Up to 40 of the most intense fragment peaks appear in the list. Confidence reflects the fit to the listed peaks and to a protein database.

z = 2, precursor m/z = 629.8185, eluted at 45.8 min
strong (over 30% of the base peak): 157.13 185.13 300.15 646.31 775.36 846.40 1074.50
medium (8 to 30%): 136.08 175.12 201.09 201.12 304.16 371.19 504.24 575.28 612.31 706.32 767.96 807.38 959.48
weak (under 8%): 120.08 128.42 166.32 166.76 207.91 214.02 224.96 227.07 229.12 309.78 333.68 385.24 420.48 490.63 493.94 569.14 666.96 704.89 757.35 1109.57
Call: LADLAEAAAEER 0.99
Modifications: none | Chemical formula: C52H87N15O21 | Calculated monoisotopic mass: 1257.6201 Da | Explained intensity: 79% | Backbone bonds with an ion: 9 of 11 | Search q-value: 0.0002 | Species: Candidatus Thiodictyon | Precursor neutral mass: 1257.622 Da | Order not fixed by the main ion series: L1-A2, A9-E10
Labelled peaks:
  175.12 y1
  304.16 y2
  504.24 y4
  575.28 y5
  646.31 y6
  775.36 y7
  846.40 y8
  959.48 y9
  1074.50 y10
  185.13 b2
  300.15 b3
  757.35 y7-H2O
  157.13 a2
  201.09 int(AE)
  201.12 int(DL-CO)
  229.12 int(DL)
  371.19 int(ADLA)

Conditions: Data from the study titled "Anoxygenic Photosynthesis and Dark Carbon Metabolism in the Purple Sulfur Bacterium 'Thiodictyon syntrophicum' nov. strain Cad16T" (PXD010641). The sample was taken from Candidatus Thiodictyon syntrophicum str. Cad16. Recorded for this sample: strain: Cad16T; genome: GCA_002813775.1; material: cells from in situ dialysis bag culture; medium: autotrophic Pfennig's medium II; setting: Lake Cadagno chemocline, in situ. Proteins were cut into peptides with trypsin. Spectra from Q Exactive, fragmentation method HCD.